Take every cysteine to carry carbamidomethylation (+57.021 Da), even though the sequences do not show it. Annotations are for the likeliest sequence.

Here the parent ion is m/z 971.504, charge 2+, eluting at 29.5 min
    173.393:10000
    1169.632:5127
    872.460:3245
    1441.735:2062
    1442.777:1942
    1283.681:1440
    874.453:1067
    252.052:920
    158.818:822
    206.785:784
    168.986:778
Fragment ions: 872.460 y(8)+ | 1169.632 y(11)+ +PTV | 1283.681 y(12)+ +N | 1441.735 y(14)+ +GT
Ranked matches:
- TALSQGTNPTVAADNLVNR 60%
Precursor neutral mass: 1940.993 Da

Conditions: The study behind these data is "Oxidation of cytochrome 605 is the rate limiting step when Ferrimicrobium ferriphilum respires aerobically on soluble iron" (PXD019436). Species of origin: Ferrimicrobium acidiphilum DSM 19497. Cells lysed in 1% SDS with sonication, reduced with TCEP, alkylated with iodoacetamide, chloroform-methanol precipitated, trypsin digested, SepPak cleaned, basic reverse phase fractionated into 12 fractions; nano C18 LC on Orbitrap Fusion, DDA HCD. Sample details: run type: fraction series; strain: DSM 19497; material: cells; fraction: basic reverse phase fraction 08. Enzyme used for proteolysis: trypsin. The fragmentation method was HCD, and the measurements were made on Orbitrap Fusion.